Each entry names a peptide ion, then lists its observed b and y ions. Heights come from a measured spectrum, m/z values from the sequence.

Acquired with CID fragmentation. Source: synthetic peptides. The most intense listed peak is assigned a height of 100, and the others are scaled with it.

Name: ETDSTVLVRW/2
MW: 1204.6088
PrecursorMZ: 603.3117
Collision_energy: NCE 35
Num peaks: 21
205.097 14 y1
231.098 2 b2
346.124 2 b3
361.198 100 y2
387.237 1 y6^2
430.753 2 y7^2
433.157 2 b4
460.267 39 y3
488.267 2 y8^2
501.267 12 b9^2
534.204 5 b5
538.790 3 y9^2
573.351 82 y4
633.273 8 b6
672.419 29 y5
746.357 7 b7
773.467 11 y6
845.425 20 b8
860.499 5 y7
975.526 7 y8
1001.526 30 b9

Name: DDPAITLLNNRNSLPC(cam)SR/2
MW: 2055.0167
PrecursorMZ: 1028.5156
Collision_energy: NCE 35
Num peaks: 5
519.234 3 y4
833.393 1 y7
913.489 100 y16^2
971.002 21 y17^2
1537.797 1 b14

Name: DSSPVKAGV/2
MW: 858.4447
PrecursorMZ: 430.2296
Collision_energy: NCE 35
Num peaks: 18
175.108 7 y2
203.066 10 b2
246.145 15 y3
285.684 51 y6^2
290.098 20 b3
307.661 2 b6^2
329.200 51 y7^2
343.179 5 b7^2
371.690 12 b8^2
372.716 10 y8^2
374.240 7 y4
473.308 5 y5
486.219 5 b5
570.361 100 y6
614.314 5 b6
657.393 24 y7
685.352 5 b7
742.373 15 b8

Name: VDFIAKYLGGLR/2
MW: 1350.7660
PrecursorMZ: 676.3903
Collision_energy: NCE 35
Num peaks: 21
215.103 2 b2
345.224 4 y3
362.171 18 b3
402.246 17 y4
403.748 4 y7^2
439.266 5 y8^2
475.255 5 b4
495.808 7 y9^2
515.330 20 y5
546.292 8 b5
569.343 100 y10^2
626.856 12 y11^2
678.393 2 y6
806.488 39 y7
837.451 9 b7
877.525 58 y8
950.535 7 b8
990.609 7 y9
1007.556 2 b9
1137.678 2 y10
1177.662 2 b11

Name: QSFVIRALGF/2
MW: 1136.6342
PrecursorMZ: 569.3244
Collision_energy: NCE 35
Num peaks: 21
166.086 13 y1
216.098 4 b2
223.108 36 y2
336.192 6 y3
363.166 10 b3
388.245 2 y7^2
407.229 6 y4
458.274 33 b8^2
462.235 15 b4
486.785 100 b9^2
505.295 6 y9^2
563.330 39 y5
575.319 2 b5
676.414 47 y6
731.420 10 b6
775.482 22 y7
802.457 4 b7
915.541 20 b8
922.551 13 y8
972.562 24 b9
1009.583 2 y9

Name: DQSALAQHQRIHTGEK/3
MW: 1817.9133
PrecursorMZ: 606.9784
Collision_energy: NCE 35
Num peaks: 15
244.093 7 b2
331.125 2 b3
434.225 1 y4
484.767 3 y8^2
515.246 1 b5
553.297 7 y9^2
571.283 2 y5
586.283 2 b6
617.326 3 y10^2
652.845 22 y11^2
693.355 2 b12^2
709.387 26 y12^2
744.905 33 y13^2
788.421 100 y14^2
836.911 6 b15^2

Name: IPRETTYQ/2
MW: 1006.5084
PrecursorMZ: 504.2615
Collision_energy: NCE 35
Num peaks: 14
147.076 10 y1
211.144 2 b2
310.140 17 y2
349.695 2 b6^2
367.245 4 b3
411.187 4 y3
431.227 10 b7^2
447.719 13 y7^2
496.288 100 b4
597.336 7 b5
698.383 19 b6
797.379 5 y6
861.446 64 b7
894.432 10 y7

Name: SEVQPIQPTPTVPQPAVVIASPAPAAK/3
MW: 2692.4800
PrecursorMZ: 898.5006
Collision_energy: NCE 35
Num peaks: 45
277.668 3 y6^2
289.187 5 y3
316.150 5 b3
386.240 28 y4
413.245 5 y9^2
444.209 10 b4
457.277 2 y5
462.779 7 y10^2
512.313 8 y11^2
541.262 13 b5
547.832 7 y12^2
554.330 45 y6
596.358 27 y13^2
641.362 77 y7
654.346 32 b6
660.388 12 y14^2
708.914 57 y15^2
712.399 73 y8
758.448 15 y16^2
782.404 83 b7
808.972 22 y17^2
825.483 45 y9
857.499 57 y18^2
879.457 65 b8
908.022 7 y19^2
924.551 40 y10
956.549 100 y20^2
980.505 37 b9
1020.578 33 y21^2
1023.620 27 y11
1077.557 12 b10
1094.657 10 y12
1125.646 32 y23^2
1178.605 7 b11
1189.676 30 y24^2
1191.710 28 y13
1239.210 3 y25^2
1277.674 60 b12
1303.731 2 y26^2
1319.768 5 y14
1416.821 7 y15
1502.785 23 b14
1616.937 3 y17
1769.943 3 b17
1869.012 3 b18